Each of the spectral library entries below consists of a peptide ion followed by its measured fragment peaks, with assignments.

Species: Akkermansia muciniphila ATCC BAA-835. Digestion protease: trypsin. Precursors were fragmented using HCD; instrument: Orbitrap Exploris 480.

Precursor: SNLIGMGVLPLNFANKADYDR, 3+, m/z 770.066
-----
- 101.071|9
- 104.053|8 Imm-M
- 110.071|12
- 120.081|24 Imm-F
- 129.102|56
- 136.076|12 Imm-Y
- 158.092|13 y1-NH3
- 169.134|11
- 175.119|20 y1
- 183.149|8
- 186.087|24 int(AN)
- 187.144|10
- 197.129|10
- 199.180|50 int(LI-CO)
- 202.082|100 b2
- 227.175|13 int(LI)
- 242.150|10
- 270.143|9
- 299.171|21
- 315.166|70 b3
- 317.164|14
- 331.198|40
- 345.159|16 int(GMGV)
- 430.247|19
- 453.207|10 y3
- 458.243|15
- 632.339|12
- 639.260|10
- 663.342|9
- 689.359|18
- 690.366|21
- 712.351|85 y12^2+
- 756.918|9
- 760.885|9
- 761.370|10
- 795.477|14
- 796.462|9
- 834.452|12
- 836.432|16
- 837.429|22
- 846.941|19 y15^2+
- 859.470|20
- 876.723|8
- 876.964|9
- 881.414|9 y7
- 912.454|9 y16^2+
- 940.969|30 y17^2+
- 941.473|41 y17^2+ M+1
- 951.481|8
- 952.469|19
- 983.521|20
- 984.511|29
- 997.516|19 y18^2+
- 1047.538|12
- 1048.533|13
- 1095.542|10
- 1099.519|12 y9
- 1100.545|10
- 1108.574|13
- 1112.561|22
- 1213.565|15 y10
- 1223.588|10
- 1240.623|18
- 1423.699|67 y12
-----
How sure: very high

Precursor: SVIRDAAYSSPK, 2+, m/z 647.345
-----
- 101.107|5 Imm-K
- 110.071|6
- 116.728|3
- 129.102|44 y1-H2O
- 130.087|4 y1-NH3
- 136.076|16 Imm-Y
- 147.113|17 y1
- 159.113|9 a2
- 175.119|5
- 187.108|6 b2
- 216.098|3
- 226.155|18 y2-H2O
- 244.165|100 y2
- 247.112|4
- 331.197|19 y3
- 365.181|6
- 372.224|15
- 414.233|3
- 418.231|8 y4
- 456.294|4 b4
- 519.295|4
- 545.780|4 y10-NH3^2+
- 554.293|3 y10^2+
- 571.321|6 b5
- 581.293|5 y5
- 590.768|3
- 623.336|4
- 629.333|30
- 630.318|3
- 632.339|10
- 638.337|21 precursor-H2O^2+
- 638.821|14
- 639.283|5
- 641.317|3
- 642.361|4 b6
- 652.337|3 y6
- 680.250|7
- 713.393|21 b7
- 723.369|4 y7
- 771.918|3
- 780.357|3
- 810.411|9
- 838.392|5 y8
- 841.415|5
- 848.460|7 a8
- 851.385|4
- 876.457|24 b8
- 880.365|8
- 893.479|7
- 935.498|8 a9
- 945.479|9 b9-H2O
- 963.490|24 b9
- 966.418|7
- 977.468|4 y9-NH3
- 1004.509|3
- 1006.526|3
- 1020.512|10
- 1022.527|43 a10
- 1032.510|24 b10-H2O
- 1050.522|96 b10
- 1052.411|21
- 1079.502|4
- 1090.547|5 y10-NH3
- 1165.510|18
-----
How sure: very high